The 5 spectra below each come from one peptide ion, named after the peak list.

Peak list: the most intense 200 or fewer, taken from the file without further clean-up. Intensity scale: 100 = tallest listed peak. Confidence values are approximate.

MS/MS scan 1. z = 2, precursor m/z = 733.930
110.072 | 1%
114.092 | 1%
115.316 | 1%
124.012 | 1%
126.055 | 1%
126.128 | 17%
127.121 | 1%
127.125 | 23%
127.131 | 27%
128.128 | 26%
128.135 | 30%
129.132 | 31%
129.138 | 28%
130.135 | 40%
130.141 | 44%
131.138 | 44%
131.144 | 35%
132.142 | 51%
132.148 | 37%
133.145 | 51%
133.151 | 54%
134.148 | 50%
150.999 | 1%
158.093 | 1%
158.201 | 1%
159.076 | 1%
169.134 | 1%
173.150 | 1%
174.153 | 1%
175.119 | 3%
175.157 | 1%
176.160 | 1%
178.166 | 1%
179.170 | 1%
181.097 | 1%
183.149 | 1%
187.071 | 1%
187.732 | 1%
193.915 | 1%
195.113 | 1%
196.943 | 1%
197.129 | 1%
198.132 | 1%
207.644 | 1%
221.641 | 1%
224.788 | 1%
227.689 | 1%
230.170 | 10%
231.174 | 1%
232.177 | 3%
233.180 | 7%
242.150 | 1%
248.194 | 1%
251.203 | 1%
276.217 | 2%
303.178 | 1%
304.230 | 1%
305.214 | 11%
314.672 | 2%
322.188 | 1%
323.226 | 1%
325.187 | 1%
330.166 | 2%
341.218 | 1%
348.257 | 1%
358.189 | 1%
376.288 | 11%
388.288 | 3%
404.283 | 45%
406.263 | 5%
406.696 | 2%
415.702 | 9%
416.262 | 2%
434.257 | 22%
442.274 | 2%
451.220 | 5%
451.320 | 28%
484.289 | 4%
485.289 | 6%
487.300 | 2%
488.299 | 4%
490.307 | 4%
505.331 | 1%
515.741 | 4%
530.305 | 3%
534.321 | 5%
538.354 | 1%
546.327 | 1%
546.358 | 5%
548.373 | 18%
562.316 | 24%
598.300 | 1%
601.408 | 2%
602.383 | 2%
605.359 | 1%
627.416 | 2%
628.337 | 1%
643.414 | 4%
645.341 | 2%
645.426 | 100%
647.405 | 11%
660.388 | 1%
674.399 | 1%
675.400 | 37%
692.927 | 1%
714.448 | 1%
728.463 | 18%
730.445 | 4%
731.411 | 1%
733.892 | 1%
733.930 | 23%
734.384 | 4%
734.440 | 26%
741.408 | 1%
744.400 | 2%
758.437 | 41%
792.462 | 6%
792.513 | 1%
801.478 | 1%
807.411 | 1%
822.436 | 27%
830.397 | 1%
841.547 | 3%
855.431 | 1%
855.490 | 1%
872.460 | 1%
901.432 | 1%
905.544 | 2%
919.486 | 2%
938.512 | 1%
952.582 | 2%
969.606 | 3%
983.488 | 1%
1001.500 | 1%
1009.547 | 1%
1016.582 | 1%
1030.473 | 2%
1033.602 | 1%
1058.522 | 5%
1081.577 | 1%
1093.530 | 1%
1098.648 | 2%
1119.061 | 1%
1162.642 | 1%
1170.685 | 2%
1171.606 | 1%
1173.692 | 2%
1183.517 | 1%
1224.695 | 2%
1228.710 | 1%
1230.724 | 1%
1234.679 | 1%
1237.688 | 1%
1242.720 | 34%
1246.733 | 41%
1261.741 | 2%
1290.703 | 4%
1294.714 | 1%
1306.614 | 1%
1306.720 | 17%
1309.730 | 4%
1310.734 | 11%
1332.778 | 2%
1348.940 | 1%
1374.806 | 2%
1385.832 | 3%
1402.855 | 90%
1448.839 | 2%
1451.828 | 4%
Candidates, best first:
* [+304.2071]-EQLM[+15.9949]PPK[+304.2071]	high
Residues whose order the peaks leave open: none
Peak annotations: 126.13: reporter | 127.12: reporter | 127.13: reporter | 127.13: reporter | 128.13: reporter | 128.14: reporter | 129.13: reporter | 129.14: reporter | 130.14: reporter | 130.14: reporter | 131.14: reporter | 131.14: reporter | 132.14: reporter | 132.15: reporter | 133.15: reporter | 133.15: reporter | 134.15: reporter | 305.21: cleaved tag | 406.26: a1+ | 434.26: b1+ | 451.32: y1+ | 534.32: a2+ | 548.37: y2+ | 562.32: b2+ | 627.42: y3-H2O+ | 645.43: y3+ | 647.41: a3+ | 675.40: b3+ | 728.46: y4-CH4SO+ | 733.93: precursor++ | 734.44: precursor++ iso1 | 758.44: b4-CH4SO+ | 792.46: y4+ | 822.44: b4+ | 841.55: y5-CH4SO+ | 855.49: b5-CH4SO+ | 905.54: y5+ | 919.49: b5+ | 969.61: y6-CH4SO+ | 1016.58: y6-NH3+ | 1033.60: y6+

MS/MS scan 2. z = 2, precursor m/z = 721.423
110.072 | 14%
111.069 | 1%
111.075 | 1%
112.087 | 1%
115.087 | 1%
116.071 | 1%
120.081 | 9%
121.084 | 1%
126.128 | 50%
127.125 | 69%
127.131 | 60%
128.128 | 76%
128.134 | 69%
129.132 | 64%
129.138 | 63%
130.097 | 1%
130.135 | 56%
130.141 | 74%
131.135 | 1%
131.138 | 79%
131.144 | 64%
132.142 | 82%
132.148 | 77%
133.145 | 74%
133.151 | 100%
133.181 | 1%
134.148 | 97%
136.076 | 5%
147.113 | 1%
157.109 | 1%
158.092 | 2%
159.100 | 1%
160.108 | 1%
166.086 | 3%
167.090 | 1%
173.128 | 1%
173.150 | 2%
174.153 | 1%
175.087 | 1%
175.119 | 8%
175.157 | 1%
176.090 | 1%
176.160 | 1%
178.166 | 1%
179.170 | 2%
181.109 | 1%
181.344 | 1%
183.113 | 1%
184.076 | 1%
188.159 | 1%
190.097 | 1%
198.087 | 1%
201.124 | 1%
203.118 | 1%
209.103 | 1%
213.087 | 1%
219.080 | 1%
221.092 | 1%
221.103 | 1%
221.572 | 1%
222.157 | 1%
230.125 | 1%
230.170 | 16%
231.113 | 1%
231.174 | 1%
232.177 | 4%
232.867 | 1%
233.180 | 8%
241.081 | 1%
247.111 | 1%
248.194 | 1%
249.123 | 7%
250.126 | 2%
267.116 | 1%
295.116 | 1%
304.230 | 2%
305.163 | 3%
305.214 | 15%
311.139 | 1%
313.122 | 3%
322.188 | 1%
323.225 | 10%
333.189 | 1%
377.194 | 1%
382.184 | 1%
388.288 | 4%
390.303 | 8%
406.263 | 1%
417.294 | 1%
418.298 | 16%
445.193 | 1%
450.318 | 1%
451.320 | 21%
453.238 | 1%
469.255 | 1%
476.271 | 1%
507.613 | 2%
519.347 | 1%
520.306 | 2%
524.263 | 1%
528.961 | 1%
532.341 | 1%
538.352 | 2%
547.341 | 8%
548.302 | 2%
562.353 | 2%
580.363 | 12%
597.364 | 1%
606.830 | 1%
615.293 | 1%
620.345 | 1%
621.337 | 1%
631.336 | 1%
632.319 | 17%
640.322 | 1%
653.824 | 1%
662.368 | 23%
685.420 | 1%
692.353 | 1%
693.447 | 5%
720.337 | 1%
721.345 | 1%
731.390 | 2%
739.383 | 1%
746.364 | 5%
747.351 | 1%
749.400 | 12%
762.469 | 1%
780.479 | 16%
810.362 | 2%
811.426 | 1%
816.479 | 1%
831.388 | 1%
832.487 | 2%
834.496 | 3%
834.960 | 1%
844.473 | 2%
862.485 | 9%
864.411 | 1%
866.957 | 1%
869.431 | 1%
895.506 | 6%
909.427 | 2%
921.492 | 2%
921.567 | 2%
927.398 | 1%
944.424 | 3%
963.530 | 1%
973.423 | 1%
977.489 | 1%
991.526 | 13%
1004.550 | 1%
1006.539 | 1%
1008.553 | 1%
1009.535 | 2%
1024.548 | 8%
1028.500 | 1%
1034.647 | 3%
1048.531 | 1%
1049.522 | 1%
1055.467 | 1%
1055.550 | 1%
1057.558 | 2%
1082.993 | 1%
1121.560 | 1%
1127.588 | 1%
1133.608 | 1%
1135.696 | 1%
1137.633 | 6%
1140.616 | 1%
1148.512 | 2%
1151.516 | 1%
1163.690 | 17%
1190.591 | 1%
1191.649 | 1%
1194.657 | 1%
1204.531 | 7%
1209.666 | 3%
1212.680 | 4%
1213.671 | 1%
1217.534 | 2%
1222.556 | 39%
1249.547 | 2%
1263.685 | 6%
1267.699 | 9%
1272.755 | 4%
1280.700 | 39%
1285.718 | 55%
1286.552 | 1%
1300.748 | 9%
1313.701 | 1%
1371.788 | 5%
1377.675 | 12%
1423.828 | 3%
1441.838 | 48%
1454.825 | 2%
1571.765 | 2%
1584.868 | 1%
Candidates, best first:
* [+304.2071]-LEDSLEK[+304.2071]	high
Residues whose order the peaks leave open: none
Peak annotations: 126.13: reporter | 127.13: reporter | 127.13: reporter | 128.13: reporter | 128.13: reporter | 129.13: reporter | 129.14: reporter | 130.14: reporter | 130.14: reporter | 131.14: reporter | 131.14: reporter | 131.14: reporter | 132.14: reporter | 132.15: reporter | 133.15: reporter | 133.15: reporter | 134.15: reporter | 305.21: cleaved tag | 390.30: a1+ | 418.30: b1+ | 445.19: internal EDSL | 451.32: y1+ | 519.35: a2+ | 547.34: b2+ | 562.35: y2-H2O+ | 580.36: y2+ | 662.37: b3+ | 693.45: y3+ | 731.39: b4-H2O+ | 749.40: b4+ | 762.47: y4-H2O+ | 780.48: y4+ | 834.50: a5+ | 844.47: b5-H2O+ | 862.49: b5+ | 895.51: y5+ | 963.53: a6+ | 991.53: b6+ | 1006.54: y6-H2O+ | 1024.55: y6+ | 1441.84: precursor+

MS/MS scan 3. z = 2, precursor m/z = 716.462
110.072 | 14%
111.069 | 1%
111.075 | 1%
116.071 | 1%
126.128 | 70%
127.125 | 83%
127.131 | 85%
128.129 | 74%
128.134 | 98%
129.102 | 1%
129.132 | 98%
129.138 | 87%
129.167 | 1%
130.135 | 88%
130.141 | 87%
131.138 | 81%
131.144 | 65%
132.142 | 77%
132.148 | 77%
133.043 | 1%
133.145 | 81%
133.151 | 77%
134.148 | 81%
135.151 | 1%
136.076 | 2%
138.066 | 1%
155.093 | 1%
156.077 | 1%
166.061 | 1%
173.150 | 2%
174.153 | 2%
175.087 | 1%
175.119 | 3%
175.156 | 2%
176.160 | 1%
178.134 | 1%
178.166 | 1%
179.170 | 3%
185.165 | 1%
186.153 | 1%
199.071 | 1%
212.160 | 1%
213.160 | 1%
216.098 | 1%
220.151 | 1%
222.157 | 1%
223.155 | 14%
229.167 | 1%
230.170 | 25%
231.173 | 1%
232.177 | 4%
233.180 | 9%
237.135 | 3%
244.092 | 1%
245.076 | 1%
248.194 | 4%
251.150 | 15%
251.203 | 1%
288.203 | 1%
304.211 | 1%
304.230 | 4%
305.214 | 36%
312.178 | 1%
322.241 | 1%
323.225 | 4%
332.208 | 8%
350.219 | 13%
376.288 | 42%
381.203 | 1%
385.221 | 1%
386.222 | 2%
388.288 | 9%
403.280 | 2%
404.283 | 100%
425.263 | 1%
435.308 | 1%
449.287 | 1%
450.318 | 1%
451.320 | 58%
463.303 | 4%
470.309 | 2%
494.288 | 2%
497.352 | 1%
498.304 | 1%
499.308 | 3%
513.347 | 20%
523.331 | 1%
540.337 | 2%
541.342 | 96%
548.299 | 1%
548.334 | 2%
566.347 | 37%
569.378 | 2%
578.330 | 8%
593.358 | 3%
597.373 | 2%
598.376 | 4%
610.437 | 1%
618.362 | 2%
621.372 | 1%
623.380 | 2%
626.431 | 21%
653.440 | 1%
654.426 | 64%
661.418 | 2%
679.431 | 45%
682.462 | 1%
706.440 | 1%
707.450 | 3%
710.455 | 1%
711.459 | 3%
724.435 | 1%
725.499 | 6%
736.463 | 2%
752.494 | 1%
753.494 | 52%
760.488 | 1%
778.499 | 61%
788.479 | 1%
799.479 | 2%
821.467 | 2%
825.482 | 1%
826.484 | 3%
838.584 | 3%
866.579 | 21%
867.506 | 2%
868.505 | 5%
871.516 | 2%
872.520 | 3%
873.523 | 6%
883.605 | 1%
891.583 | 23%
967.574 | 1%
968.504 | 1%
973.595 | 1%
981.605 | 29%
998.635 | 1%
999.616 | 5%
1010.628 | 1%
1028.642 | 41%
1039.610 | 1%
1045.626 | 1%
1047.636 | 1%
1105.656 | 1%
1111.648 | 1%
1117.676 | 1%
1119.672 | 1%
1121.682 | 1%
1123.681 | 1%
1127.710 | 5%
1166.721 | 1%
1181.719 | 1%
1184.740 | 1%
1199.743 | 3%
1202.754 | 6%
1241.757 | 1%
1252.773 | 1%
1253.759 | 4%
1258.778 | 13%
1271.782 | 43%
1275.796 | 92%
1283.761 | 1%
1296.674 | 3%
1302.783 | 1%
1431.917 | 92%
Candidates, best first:
* [+304.2071]-VHIVIDK[+304.2071]	high
Residues whose order the peaks leave open: none
Peak annotations: 110.07: imm H | 111.08: imm H iso1 | 126.13: reporter | 127.13: reporter | 127.13: reporter | 128.13: reporter | 128.13: reporter | 129.13: reporter | 129.14: reporter | 130.14: reporter | 130.14: reporter | 131.14: reporter | 131.14: reporter | 132.14: reporter | 132.15: reporter | 133.15: reporter | 133.15: reporter | 134.15: reporter | 135.15: reporter | 185.17: internal IV-CO | 213.16: internal IV | 223.16: internal HI-CO | 251.15: internal HI | 305.21: cleaved tag | 350.22: internal HIV | 376.29: a1+ | 404.28: b1+ | 451.32: y1+ | 463.30: internal HIVI | 513.35: a2+ | 523.33: b2-H2O+ | 541.34: b2+ | 548.33: y2-H2O+ | 566.35: y2+ | 626.43: a3+ | 654.43: b3+ | 661.42: y3-H2O+ | 679.43: y3+ | 707.45: precursor-H2O++ | 725.50: a4+ | 753.49: b4+ | 760.49: y4-H2O+ | 778.50: y4+ | 838.58: a5+ | 866.58: b5+ | 891.58: y5+ | 981.61: b6+ | 1010.63: y6-H2O+ | 1028.64: y6+ | 1431.92: precursor+

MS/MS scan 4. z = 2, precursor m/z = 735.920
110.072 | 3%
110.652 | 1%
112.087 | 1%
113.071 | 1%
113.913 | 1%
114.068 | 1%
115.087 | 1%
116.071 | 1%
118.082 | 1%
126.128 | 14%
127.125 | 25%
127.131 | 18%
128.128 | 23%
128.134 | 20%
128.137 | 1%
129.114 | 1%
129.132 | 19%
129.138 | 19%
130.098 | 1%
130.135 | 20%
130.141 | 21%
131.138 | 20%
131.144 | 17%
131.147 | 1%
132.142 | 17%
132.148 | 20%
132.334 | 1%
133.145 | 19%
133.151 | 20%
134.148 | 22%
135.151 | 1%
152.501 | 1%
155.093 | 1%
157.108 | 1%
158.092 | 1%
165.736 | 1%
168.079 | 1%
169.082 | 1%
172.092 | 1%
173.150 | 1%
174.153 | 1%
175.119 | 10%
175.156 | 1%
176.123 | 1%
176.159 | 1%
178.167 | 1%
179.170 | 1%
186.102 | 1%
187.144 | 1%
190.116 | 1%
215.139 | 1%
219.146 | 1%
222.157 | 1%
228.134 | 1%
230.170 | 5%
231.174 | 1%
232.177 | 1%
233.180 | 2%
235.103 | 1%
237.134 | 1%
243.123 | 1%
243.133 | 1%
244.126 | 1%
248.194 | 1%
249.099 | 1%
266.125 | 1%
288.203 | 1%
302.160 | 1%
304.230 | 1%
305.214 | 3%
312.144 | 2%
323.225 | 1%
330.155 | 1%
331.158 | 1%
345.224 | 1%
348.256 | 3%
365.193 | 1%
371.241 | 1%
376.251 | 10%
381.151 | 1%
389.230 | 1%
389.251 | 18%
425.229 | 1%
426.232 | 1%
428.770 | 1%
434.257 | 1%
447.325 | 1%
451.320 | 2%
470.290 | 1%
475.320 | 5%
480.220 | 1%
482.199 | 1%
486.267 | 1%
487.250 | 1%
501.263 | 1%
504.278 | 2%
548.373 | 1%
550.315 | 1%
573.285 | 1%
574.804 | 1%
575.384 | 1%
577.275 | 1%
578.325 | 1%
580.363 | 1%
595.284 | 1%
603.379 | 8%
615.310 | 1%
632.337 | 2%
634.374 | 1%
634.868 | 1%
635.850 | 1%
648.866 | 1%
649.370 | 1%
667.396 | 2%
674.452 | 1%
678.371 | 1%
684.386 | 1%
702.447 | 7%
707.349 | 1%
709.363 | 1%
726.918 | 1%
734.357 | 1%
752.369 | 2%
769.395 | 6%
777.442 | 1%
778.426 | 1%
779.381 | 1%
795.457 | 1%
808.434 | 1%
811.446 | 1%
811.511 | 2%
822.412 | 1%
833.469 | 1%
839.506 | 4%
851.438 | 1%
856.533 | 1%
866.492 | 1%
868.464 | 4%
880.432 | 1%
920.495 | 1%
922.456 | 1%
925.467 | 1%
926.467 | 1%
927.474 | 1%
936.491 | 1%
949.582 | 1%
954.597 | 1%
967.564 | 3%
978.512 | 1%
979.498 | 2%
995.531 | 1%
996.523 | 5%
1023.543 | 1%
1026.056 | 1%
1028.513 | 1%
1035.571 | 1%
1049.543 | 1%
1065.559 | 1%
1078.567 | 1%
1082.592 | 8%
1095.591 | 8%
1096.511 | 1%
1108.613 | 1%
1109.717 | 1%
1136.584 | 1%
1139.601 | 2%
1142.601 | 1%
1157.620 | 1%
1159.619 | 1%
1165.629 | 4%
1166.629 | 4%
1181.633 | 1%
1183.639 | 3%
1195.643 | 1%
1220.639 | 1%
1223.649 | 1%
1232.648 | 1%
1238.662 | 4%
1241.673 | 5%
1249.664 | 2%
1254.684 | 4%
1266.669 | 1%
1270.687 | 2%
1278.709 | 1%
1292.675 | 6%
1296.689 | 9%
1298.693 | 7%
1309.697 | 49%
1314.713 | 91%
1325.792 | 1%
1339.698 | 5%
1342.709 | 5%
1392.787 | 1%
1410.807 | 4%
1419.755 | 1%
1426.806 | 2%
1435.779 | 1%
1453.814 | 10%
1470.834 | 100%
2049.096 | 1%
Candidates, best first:
* [+304.2071]-AVQVHQDTLR	high
Residues whose order the peaks leave open: none
Peak annotations: 110.07: imm H | 112.09: imm R-NH3 | 126.13: reporter | 127.13: reporter | 127.13: reporter | 128.13: reporter | 128.13: reporter | 128.14: reporter | 129.11: imm R | 129.13: reporter | 129.14: reporter | 130.14: reporter | 130.14: reporter | 131.14: reporter | 131.14: reporter | 131.15: reporter | 132.14: reporter | 132.15: reporter | 133.15: reporter | 133.15: reporter | 134.15: reporter | 135.15: reporter | 157.11: y1-H2O+ | 158.09: y1-NH3+ | 175.12: y1+ | 176.12: y1+ iso1 | 288.20: y2+ | 305.21: cleaved tag | 348.26: a1+ | 365.19: internal QVH | 371.24: y3-H2O+ | 376.25: b1+ | 381.15: internal HQD | 389.25: y3+ | 447.33: a2+ | 475.32: b2+ | 480.22: internal VHQD | 482.20: internal HQDT | 486.27: y4-H2O+ | 487.25: y4-NH3+ | 504.28: y4+ | 575.38: a3+ | 603.38: b3+ | 615.31: y5-NH3+ | 632.34: y5+ | 648.87: b9++ | 649.37: b9++ iso1 | 674.45: a4+ | 702.45: b4+ | 726.92: precursor-H2O++ | 752.37: y6-NH3+ | 769.40: y6+ | 811.51: a5+ | 839.51: b5+ | 851.44: y7-NH3+ | 868.46: y7+ | 967.56: b6+ | 978.51: y8-H2O+ | 979.50: y8-NH3+ | 996.52: y8+ | 1065.56: b7-NH3+ | 1078.57: y9-NH3+ | 1082.59: b7+ | 1095.59: y9+ | 1165.63: b8-H2O+ | 1166.63: b8-H2O+ iso1 | 1183.64: b8+ | 1278.71: b9-H2O+ | 1470.83: precursor+

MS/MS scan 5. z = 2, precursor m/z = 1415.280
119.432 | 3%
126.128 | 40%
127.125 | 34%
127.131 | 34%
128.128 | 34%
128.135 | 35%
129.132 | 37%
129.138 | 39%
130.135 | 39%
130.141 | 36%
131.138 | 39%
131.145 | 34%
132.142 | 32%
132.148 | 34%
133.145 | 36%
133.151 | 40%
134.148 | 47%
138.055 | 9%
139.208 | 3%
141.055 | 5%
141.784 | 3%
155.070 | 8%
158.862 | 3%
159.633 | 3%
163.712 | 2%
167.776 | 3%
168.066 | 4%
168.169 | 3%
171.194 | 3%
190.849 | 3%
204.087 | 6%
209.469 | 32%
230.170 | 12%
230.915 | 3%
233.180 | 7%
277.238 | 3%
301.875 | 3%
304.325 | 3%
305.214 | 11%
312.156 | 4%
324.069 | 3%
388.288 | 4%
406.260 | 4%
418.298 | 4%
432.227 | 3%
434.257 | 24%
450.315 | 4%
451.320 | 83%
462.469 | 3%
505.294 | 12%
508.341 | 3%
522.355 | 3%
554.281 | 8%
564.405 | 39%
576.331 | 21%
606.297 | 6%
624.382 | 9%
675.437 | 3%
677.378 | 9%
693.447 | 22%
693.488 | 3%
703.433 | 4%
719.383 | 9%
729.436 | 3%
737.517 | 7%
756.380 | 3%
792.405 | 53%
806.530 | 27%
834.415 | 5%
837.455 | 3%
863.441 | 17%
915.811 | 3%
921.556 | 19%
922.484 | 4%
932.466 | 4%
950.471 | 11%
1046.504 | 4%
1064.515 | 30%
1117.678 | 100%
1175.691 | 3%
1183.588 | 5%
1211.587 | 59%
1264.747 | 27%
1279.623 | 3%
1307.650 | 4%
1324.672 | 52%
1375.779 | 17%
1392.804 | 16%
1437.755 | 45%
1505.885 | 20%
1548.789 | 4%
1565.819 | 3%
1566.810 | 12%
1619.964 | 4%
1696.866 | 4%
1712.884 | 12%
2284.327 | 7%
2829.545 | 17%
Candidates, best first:
* [+304.2071]-EAATDASNFIIQFPVDLEIK[+304.2071]	high
Residues whose order the peaks leave open: P14-V15
Peak annotations: 126.13: reporter | 127.13: reporter | 127.13: reporter | 128.13: reporter | 128.14: reporter | 129.13: reporter | 129.14: reporter | 130.14: reporter | 130.14: reporter | 131.14: reporter | 131.15: reporter | 132.14: reporter | 132.15: reporter | 133.15: reporter | 133.15: reporter | 134.15: reporter | 305.21: cleaved tag | 312.16: internal PVD | 406.26: a1+ | 434.26: b1+ | 451.32: y1+ | 505.29: b2+ | 554.28: internal PVDLE | 564.41: y2+ | 576.33: b3+ | 675.44: y3-H2O+ | 677.38: b4+ | 693.45: y3+ | 792.41: b5+ | 806.53: y4+ | 863.44: b6+ | 921.56: y5+ | 922.48: a7+ | 932.47: b7-H2O+ | 950.47: b7+ | 1046.50: b8-H2O+ | 1064.52: b8+ | 1117.68: y7+ | 1183.59: a9+ | 1211.59: b9+ | 1264.75: y8+ | 1307.65: b10-NH3+ | 1324.67: b10+ | 1375.78: y9-NH3+ | 1392.80: y9+ | 1437.76: b11+ | 1505.89: y10+ | 1548.79: b12-NH3+ | 1565.82: b12+ | 1712.88: b13+ | 2829.55: precursor+

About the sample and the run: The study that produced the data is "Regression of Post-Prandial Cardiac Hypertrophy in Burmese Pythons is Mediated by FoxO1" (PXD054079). The sample is from Python bivittatus. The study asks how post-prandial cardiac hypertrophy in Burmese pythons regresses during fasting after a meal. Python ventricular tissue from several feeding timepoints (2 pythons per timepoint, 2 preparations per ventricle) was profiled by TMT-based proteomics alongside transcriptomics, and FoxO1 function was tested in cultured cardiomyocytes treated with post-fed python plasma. Enzyme used for proteolysis: trypsin. The data come from Q Exactive HF-X. These are deconvoluted peaks, so an ion of higher charge, the precursor included, can appear at its 1+ m/z.